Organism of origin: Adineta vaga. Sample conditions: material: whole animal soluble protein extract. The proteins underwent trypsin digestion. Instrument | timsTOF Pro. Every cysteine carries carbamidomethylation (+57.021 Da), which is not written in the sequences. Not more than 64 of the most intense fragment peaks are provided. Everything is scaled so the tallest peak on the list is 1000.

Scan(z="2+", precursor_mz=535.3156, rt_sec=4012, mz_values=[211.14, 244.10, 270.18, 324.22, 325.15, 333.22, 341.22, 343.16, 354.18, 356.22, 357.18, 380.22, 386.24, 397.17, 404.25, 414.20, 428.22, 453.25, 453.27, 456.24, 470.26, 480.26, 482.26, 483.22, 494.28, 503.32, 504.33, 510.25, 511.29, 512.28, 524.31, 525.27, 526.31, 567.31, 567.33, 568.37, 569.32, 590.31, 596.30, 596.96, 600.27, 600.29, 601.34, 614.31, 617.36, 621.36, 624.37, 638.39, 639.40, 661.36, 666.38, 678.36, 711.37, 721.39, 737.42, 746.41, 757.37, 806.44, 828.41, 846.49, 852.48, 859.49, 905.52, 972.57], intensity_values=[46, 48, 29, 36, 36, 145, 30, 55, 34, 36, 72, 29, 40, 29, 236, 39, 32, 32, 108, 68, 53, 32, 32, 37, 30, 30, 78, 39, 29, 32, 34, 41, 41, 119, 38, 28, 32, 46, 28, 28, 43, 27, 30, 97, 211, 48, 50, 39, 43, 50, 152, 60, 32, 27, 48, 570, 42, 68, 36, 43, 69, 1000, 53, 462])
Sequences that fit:
  PLLENVASVK	confident
PTMs: none
Calculated mass: 1068.6179 Da
Matched intensity: 69%
Fragment annotation: 859.49 y8, 746.41 y7, 972.57 y9, 404.25 y4, 617.36 y6, 666.38 b6, 333.22 y3, 567.31 b5, 453.27 b4, 357.18 int. LEN, 806.44 b8-H2O, 343.16 int. ENV, 470.26 int. LLEN, 905.52 b9-H2O, 737.42 b7, 211.14 b2, 526.31 parent-H2O++, 386.24 y4-H2O, 414.20 int. ENVA, 638.39 a6, 324.22 b3, 356.22 int. LLE, 503.32 y5